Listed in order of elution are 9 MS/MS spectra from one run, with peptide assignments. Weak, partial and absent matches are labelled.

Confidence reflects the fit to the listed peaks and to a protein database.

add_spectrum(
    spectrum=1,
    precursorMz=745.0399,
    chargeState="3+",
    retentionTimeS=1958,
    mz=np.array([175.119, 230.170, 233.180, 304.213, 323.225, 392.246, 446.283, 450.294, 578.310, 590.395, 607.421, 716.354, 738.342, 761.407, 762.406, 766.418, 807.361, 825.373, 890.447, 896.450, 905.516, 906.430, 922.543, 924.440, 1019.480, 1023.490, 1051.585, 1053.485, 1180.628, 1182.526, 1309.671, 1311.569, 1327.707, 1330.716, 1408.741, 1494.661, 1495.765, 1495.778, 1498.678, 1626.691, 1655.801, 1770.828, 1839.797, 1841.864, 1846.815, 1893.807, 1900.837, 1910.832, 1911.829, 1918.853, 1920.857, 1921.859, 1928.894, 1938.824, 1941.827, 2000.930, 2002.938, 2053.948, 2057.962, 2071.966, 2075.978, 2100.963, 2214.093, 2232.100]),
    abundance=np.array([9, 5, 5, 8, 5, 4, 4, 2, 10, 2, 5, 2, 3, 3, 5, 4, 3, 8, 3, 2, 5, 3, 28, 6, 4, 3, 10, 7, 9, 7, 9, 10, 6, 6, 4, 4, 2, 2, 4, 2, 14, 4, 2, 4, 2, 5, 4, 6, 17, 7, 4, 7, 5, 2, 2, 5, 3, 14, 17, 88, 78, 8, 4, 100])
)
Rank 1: [+304.2071]-SADC[+57.0215]SVEEEPW[+31.9898]K[+304.2071]R
P(correct): 0.90
Other contenders: none
Intensity explained: 29%
Fragment matches:
- y1, 175.119
- y2++, 304.213
- b1, 392.246
- b3, 578.310
- y2-NH3, 590.395
- y2, 607.421
- b4, 738.342
- b5-H2O, 807.361
- b5, 825.373
- a6, 896.450
- y4-NH3, 905.516
- b6-H2O, 906.430
- y4, 922.543
- b6, 924.440
- y5, 1051.585
- b7, 1053.485
- y6, 1180.628
- b8, 1182.526
- y7, 1309.671
- b9, 1311.569
- y8, 1408.741
- y9, 1495.765
- b11, 1626.691
- y10, 1655.801
- y11, 1770.828
- y12, 1841.864

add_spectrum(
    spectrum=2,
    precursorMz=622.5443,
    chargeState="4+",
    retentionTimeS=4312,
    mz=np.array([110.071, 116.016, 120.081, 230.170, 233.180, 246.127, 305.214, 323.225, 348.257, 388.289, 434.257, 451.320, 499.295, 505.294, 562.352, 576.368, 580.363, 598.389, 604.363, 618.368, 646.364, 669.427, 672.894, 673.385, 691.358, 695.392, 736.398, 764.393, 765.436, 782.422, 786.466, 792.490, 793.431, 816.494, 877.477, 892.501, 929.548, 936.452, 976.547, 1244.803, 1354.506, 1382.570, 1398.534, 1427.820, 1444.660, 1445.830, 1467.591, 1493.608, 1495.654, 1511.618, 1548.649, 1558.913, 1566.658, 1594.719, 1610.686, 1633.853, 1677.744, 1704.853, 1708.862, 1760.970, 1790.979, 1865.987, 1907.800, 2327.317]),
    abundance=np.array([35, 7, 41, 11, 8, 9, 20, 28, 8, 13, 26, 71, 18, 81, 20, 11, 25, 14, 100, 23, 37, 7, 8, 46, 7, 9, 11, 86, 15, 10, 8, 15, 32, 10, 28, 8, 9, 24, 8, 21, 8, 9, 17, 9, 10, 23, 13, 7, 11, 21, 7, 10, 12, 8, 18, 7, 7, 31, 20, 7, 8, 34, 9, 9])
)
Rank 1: [+304.2071]-EAVC[+57.0215]IVLSDDTC[+57.0215]SDEK[+304.2071] and a calcium ion in place of two protons (+37.947 Da), position not fixed by the fragments
P(correct): 0.90
Other contenders: none
Organism: Rattus norvegicus
Fragment matches:
- whole tag, 305.214
- b1, 434.257
- y1, 451.320
- b2, 505.294
- y2-H2O, 562.352
- a3, 576.368
- y2, 580.363
- b3, 604.363
- y3, 695.392
- a4, 736.398
- b4, 764.393
- y4, 782.422
- b5, 877.477
- b6, 976.547
- y9, 1398.534
- b10, 1444.660
- y10-H2O, 1493.608
- y10, 1511.618
- y11, 1610.686
- b14, 1907.800

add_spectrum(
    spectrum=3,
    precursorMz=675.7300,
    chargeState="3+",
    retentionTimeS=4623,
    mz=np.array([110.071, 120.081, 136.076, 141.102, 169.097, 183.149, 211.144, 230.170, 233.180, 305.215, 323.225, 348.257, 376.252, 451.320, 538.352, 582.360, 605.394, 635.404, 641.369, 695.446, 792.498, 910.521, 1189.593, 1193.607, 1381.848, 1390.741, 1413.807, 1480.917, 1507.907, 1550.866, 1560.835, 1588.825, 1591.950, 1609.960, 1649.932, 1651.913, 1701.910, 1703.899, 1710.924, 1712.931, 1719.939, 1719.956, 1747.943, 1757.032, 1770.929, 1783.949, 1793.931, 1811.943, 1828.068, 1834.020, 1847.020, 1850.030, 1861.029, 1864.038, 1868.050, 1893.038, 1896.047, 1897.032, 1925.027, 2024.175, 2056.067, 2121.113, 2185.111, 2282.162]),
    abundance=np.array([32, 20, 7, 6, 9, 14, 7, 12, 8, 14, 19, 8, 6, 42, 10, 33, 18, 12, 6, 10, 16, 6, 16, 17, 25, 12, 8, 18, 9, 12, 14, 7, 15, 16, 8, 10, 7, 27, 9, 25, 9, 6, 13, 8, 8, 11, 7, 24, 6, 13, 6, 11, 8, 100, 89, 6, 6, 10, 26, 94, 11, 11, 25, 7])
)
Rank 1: none found

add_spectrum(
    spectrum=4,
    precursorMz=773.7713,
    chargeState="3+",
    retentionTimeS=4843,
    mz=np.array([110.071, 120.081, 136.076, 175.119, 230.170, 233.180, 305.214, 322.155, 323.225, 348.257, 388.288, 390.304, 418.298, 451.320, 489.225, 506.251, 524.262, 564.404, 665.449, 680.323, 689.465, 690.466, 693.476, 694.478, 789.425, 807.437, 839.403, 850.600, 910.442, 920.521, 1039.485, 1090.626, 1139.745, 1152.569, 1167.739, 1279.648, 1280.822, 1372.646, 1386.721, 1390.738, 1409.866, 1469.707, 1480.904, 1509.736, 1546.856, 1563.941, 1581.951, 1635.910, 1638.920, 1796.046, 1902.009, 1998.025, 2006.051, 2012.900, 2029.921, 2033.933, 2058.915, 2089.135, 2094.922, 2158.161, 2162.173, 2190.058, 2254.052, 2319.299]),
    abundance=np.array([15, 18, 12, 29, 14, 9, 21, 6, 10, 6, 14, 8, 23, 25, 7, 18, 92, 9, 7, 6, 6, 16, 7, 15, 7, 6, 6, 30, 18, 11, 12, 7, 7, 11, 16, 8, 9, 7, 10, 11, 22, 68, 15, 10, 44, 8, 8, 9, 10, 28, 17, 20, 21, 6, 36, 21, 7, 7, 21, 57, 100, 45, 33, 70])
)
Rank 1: [+304.2071]-LK[+304.2071]PGYLEATVDW[+15.9949]FR
P(correct): 0.75
Other contenders: another sequence or form 0.25
Fragment matches:
- F immonium, 120.081
- Y immonium, 136.076
- y1, 175.119
- whole tag, 305.214
- a1, 390.304
- b1, 418.298
- y3-H2O, 506.251
- y3, 524.262
- y6, 839.403
- b2, 850.600
- y7, 910.442
- y8, 1039.485
- a5, 1139.745
- y9, 1152.569
- b5, 1167.739
- b6, 1280.822
- y11, 1372.646
- b7, 1409.866
- y12, 1469.707
- b8, 1480.904
- b9-H2O, 1563.941
- b9, 1581.951
- b11, 1796.046
- y13, 1902.009
- p, 2319.299

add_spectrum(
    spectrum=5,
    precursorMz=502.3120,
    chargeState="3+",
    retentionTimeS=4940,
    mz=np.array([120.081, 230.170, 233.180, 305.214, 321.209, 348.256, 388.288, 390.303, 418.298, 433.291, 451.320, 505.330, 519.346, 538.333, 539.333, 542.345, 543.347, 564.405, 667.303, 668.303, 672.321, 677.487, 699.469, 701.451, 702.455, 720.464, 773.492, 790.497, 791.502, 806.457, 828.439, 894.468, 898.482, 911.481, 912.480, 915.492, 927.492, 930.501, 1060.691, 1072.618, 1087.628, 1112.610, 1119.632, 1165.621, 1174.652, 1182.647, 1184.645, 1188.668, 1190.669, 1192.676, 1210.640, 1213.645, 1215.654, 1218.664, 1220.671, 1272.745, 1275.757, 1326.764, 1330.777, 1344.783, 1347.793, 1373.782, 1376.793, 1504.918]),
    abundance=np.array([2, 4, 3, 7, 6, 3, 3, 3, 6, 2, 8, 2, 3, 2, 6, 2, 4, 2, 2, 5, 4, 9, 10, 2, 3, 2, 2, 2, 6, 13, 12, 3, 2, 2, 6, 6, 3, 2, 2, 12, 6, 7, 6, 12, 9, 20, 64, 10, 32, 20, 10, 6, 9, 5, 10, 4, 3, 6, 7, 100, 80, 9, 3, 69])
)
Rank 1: [+304.2071]-ISVSDLLK[+304.2071] and a sodium ion in place of a proton (+21.982 Da), position not fixed by the fragments
P(correct): 0.40
Other contenders: another sequence or form 0.60
Fragment matches:
- whole tag, 305.214
- a1, 390.303
- b1, 418.298
- y1, 451.320
- b2, 505.330
- y2, 564.405
- y3, 677.487
- b5, 828.439
- y7, 1087.628
- p, 1504.918

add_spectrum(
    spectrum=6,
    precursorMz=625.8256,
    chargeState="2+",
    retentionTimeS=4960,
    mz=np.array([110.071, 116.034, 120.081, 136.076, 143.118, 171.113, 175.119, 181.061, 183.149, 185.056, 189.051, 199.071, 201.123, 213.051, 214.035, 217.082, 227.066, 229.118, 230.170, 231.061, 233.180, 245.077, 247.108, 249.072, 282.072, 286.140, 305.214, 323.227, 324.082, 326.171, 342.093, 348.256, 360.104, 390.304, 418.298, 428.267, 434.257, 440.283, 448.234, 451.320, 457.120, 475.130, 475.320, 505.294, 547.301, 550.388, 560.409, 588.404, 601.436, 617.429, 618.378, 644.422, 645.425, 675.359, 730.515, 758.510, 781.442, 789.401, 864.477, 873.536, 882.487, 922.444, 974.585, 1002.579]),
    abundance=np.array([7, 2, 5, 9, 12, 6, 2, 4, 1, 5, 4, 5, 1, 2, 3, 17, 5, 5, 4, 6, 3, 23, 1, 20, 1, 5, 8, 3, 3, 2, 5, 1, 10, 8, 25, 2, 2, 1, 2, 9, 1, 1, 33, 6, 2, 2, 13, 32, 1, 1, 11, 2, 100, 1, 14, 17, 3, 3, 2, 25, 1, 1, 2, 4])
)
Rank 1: [+304.2071]-LGLGIDEDD
P(correct): 0.99
Other contenders: none
Intensity explained: 76%
Peptide ends: one end was not made by the enzyme
Fragment matches:
- y1-H2O, 116.034
- int(GL-CO), 143.118
- int(GL), 171.113
- int(ID-CO), 201.123
- int(DE-CO), 217.082
- int(DE-H2O), 227.066
- int(ID), 229.118
- y2-H2O, 231.061
- int(DE), 245.077
- y2, 249.072
- int(GID), 286.140
- whole tag, 305.214
- y3-H2O, 360.104
- a1, 390.304
- b1, 418.298
- y4-H2O, 475.130
- b2, 475.320
- a3, 560.409
- b3, 588.404
- a4, 617.429
- b4, 645.425
- a5, 730.515
- b5, 758.510
- b6, 873.536
- a7, 974.585
- b7, 1002.579

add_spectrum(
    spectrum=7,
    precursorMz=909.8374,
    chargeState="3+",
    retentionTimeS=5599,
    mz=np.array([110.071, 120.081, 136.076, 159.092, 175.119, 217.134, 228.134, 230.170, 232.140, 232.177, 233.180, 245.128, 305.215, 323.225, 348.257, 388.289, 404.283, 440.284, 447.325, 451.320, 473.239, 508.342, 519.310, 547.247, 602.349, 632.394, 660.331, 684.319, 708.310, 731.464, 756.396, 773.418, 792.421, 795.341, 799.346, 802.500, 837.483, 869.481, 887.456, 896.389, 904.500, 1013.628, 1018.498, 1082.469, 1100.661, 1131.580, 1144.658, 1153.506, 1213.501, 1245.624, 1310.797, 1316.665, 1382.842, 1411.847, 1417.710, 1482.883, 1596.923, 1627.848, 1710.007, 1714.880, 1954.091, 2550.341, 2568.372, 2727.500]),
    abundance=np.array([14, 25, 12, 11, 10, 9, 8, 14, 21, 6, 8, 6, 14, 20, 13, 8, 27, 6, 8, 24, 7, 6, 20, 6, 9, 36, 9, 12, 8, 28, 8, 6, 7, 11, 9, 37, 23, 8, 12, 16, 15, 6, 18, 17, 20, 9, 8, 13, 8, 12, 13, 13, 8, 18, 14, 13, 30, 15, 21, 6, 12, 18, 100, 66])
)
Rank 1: [+304.2071]-EK[+304.2071]FSPLTANLMNLLAEN[+0.9840]GR
P(correct): 0.95
Other contenders: none
Intensity explained: 38%
Fragment matches:
- F immonium, 120.081
- y1, 175.119
- y2, 232.140
- whole tag, 305.215
- y5, 547.247
- y6, 660.331
- y7-NH3, 756.396
- y7, 773.418
- y8, 887.456
- b3, 1013.628
- y9, 1018.498
- b4, 1100.661
- y10, 1131.580
- y11, 1245.624
- b6, 1310.797
- y12, 1316.665
- b7, 1411.847
- y13, 1417.710
- b8, 1482.883
- b9, 1596.923
- y15, 1627.848
- b10, 1710.007
- y16, 1714.880
- p, 2727.500

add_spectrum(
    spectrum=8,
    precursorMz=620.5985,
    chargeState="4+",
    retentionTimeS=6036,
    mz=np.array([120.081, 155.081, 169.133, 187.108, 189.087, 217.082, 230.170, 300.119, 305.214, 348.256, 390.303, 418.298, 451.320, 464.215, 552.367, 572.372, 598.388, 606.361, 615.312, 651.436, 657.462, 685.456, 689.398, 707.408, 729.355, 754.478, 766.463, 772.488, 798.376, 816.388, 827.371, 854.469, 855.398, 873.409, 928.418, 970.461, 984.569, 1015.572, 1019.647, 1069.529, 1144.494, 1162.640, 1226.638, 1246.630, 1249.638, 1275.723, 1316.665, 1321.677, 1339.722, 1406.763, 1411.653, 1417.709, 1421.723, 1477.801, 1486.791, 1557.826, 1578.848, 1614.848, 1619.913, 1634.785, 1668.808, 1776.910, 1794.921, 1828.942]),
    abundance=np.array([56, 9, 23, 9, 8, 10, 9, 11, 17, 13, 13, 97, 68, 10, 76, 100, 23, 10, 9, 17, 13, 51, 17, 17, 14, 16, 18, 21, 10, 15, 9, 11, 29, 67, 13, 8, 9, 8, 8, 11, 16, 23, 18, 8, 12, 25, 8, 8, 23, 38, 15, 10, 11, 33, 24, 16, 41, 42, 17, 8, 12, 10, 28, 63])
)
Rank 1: no confident match

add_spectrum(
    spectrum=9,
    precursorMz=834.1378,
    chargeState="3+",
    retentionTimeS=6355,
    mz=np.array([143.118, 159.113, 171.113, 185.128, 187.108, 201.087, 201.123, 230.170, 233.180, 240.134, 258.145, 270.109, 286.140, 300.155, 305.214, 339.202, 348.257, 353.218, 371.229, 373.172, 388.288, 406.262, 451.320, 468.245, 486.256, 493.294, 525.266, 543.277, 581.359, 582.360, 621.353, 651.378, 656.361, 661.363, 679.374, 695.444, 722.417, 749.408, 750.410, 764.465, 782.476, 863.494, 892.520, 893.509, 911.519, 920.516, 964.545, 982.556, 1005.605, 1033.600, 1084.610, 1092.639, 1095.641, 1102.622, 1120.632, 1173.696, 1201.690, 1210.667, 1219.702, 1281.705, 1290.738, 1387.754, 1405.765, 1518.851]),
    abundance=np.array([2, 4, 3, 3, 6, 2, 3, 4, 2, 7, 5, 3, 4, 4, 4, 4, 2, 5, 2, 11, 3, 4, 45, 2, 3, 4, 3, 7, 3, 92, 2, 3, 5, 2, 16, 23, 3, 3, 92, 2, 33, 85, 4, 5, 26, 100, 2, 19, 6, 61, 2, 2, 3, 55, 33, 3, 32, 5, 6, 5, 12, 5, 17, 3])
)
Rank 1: [+304.2071]-TSWAIGLSVADLAESIMK[+304.2071]
P(correct): 0.99
Other contenders: none
Intensity explained: 94%
Peptide ends: one end was not made by the enzyme
Fragment matches:
- int(IG-CO), 143.118
- int(SV-CO), 159.113
- int(IG), 171.113
- int(AI), 185.128
- int(SV), 187.108
- int(AE), 201.087
- int(LS), 201.123
- int(GLS-H2O), 240.134
- int(GLS), 258.145
- int(VAD), 286.140
- int(ADL), 300.155
- whole tag, 305.214
- int(IGLS), 371.229
- int(SVAD), 373.172
- b1, 406.262
- y1, 451.320
- b2, 493.294
- y2, 582.360
- a3, 651.378
- b3-H2O, 661.363
- b3, 679.374
- y3, 695.444
- a4, 722.417
- b4, 750.410
- y4-H2O, 764.465
- y4, 782.476
- b5, 863.494
- a6, 892.520
- y5-H2O, 893.509
- y5, 911.519
- b6, 920.516
- y6-H2O, 964.545
- y6, 982.556
- a7, 1005.605
- b7, 1033.600
- a8, 1092.639
- y7, 1095.641
- b8-H2O, 1102.622
- b8, 1120.632
- b9-H2O, 1201.690
- y8, 1210.667
- b9, 1219.702
- y9, 1281.705
- b10, 1290.738
- b11-H2O, 1387.754
- b11, 1405.765
- b12, 1518.851

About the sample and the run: The sample is from Rattus norvegicus. The sample: material: hippocampus; time: aged (70 weeks old at start); tmt mix: ethanol gavage and water gavage rats; fraction: 16. Enzyme used for proteolysis: trypsin. Run on Q Exactive HF.